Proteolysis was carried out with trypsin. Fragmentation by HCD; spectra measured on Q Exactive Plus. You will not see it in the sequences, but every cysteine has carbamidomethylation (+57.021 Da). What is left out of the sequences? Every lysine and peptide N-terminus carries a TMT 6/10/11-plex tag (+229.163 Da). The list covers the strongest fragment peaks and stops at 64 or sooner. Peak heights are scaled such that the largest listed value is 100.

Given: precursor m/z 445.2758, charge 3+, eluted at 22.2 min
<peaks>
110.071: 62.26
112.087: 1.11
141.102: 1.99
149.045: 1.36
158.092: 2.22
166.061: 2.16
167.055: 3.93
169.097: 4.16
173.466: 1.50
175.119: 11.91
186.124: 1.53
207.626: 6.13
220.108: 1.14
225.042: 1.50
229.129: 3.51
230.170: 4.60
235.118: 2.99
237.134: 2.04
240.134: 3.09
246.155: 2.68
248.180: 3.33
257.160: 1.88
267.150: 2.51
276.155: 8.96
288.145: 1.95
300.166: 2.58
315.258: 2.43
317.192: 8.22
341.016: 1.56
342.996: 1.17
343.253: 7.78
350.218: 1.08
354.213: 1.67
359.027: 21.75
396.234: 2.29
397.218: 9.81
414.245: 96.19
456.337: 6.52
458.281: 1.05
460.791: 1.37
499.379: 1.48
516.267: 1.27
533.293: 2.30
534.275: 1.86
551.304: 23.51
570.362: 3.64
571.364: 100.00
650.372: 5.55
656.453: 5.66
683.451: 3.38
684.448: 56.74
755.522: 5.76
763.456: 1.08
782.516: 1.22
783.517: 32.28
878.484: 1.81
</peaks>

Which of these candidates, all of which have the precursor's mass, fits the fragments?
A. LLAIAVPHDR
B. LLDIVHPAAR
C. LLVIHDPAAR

B, that is, LLDIVHPAAR.

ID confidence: 0.99
Peak assignments: imm H (110.071), imm R-NH3 (112.087), internal-PA-CO (141.102), y1-NH3 (158.092), internal-PA (169.097), y1 (175.119), y4^2 (207.626), y2-NH3 (229.129), cleaved tag (230.170), internal-HP (235.118), internal-VH (237.134), internal-PAA (240.134), y2 (246.155), y5^2 (276.155), y3-NH3 (300.166), a1 (315.258), y3 (317.192), b1 (343.253), internal-IVH (350.218), y4-H2O (396.234), y4-NH3 (397.218), y4 (414.245), b2 (456.337), b6^2 (460.791), y5-NH3 (534.275), y5 (551.304), b3 (571.364), y6 (650.372), a4 (656.453), b4 (684.448), a5 (755.522), y7 (763.456), b5 (783.517), y8 (878.484)